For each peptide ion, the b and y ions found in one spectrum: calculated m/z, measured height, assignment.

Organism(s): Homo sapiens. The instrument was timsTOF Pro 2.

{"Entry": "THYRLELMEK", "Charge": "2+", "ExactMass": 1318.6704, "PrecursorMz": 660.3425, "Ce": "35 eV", "masses": [402.177,407.196,520.280,558.278,649.323,800.405,913.489,918.508,1044.530,1173.572], "heights": [57,48,39,26,54,72,100,54,95,75], "assignment": ["b(3)+","y(3)+","y(4)+","b(4)+","y(5)+","b(6)+","b(7)+","y(7)+","b(8)+","b(9)+"]}

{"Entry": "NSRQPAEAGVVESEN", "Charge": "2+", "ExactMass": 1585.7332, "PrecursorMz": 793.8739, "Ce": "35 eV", "masses": [349.135,358.183,478.178,486.242,577.246,583.295,654.332,676.315,733.336,783.374,804.373,854.411,911.433,933.416,1010.501,1101.506,1109.570,1229.564,1238.612,1325.644,1454.687], "heights": [42,15,44,57,70,45,60,46,25,42,57,100,37,51,41,54,45,25,51,15,30], "assignment": ["y(3)+","b(3)+","y(4)+","b(4)+","y(5)+","b(5)+","b(6)+","y(6)+","y(7)+","b(7)+","y(8)+","b(8)+","b(9)+","y(9)+","b(10)+","y(11)+","b(11)+","y(12)+","b(12)+","b(13)+","b(14)+"]}

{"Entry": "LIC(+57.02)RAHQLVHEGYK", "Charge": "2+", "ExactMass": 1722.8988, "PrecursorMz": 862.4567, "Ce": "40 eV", "masses": [367.198,496.240,543.307,732.367,845.452,1091.614,1357.716], "heights": [100,47,64,55,53,69,9], "assignment": ["y(3)+","y(4)+","b(4)+","y(6)+","y(7)+","b(9)+","b(11)+"]}

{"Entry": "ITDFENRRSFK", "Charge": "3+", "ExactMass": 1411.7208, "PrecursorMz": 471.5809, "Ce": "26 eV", "masses": [381.213,404.233,468.754,537.314,542.288,599.802,633.815,650.326,1083.569], "heights": [15,19,25,6,45,60,2,100,7], "assignment": ["y(3)+","y(6)++","y(7)++","y(4)+","y(8)++","y(9)++","b(10)++","y(10)++","y(8)+"]}

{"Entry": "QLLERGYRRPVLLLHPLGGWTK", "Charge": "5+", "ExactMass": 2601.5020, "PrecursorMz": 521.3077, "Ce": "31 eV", "masses": [248.160,379.713,484.277,491.261,508.785,548.283,586.836,617.869,640.378,661.367,715.930,741.439,758.420,793.980,797.981,854.523,860.462,923.052,1016.564,1056.631], "heights": [39,39,32,38,39,100,42,50,11,96,28,59,38,44,39,50,30,46,34,46], "assignment": ["y(2)+","y(7)++","b(4)+","y(4)+","b(8)++","y(5)+","b(9)++","y(11)++","b(5)+","y(6)+","y(13)++","b(12)++","y(7)+","y(14)++","b(13)++","b(14)++","b(7)+","b(15)++","b(8)+","b(18)++"]}

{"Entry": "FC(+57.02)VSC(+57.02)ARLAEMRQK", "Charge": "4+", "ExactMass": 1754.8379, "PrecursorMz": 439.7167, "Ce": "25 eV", "masses": [308.106,431.272,516.293,551.811,562.313,631.826,675.342,691.356,725.275,762.393,875.477,994.460], "heights": [25,4,8,53,18,45,100,27,15,37,4,37], "assignment": ["b(2)+","y(3)+","y(8)++","y(9)++","y(4)+","y(10)++","y(11)++","y(5)+","b(6)+","y(6)+","y(7)+","b(8)+"]}